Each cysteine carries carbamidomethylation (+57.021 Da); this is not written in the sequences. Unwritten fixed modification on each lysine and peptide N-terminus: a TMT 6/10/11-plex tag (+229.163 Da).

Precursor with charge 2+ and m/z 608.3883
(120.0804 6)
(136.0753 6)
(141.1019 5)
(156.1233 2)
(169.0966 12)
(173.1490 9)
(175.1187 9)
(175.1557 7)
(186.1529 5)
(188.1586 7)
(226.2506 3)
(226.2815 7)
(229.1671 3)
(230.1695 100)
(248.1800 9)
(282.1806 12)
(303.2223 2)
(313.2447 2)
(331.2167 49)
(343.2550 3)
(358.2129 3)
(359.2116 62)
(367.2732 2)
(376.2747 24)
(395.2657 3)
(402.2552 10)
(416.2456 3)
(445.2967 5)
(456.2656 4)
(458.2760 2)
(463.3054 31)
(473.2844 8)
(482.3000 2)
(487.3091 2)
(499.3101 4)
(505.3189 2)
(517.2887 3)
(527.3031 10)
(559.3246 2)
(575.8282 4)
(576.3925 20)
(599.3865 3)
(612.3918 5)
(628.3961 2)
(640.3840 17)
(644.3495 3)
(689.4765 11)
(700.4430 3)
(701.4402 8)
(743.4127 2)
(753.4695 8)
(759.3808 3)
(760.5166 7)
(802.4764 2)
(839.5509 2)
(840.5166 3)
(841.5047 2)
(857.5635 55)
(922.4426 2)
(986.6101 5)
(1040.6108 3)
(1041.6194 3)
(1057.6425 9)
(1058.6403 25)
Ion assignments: 376.2747: y1+ | 463.3054: y2+ | 576.3925: y3+ | 689.4765: y4+ | 760.5166: y5+ | 857.5635: y6+ | 359.2116: b1+ | 456.2656: b2+ | 527.3031: b3+ | 640.3840: b4+ | 753.4695: b5+ | 445.2967: y2-H2O+ | 839.5509: y6-H2O+ | 331.2167: a1+ | 499.3101: a3+ | 612.3918: a4+ | 599.3865: parent-H2O++ | 141.1019: int(PA-CO) | 169.0966: int(PA) | 282.1806: int(PAL) | 395.2657: int(PALL) | 482.3000: int(PALLS) | 230.1695: tag ion
Sequence: EPALLSK 0.99
Modifications: only the fixed ones
Theoretical neutral mass: 1214.7640 Da
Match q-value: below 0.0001
Source protein: Helicase-like transcription factor (HLTF, Q14527)
Location: 517-523
Precursor neutral mass: 1214.762 Da

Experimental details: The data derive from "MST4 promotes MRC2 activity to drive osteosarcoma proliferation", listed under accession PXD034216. The analysed material came from Homo sapiens. Proteins were proteolysed with trypsin. Peptides were fragmented with HCD and the spectra were recorded on Orbitrap Fusion.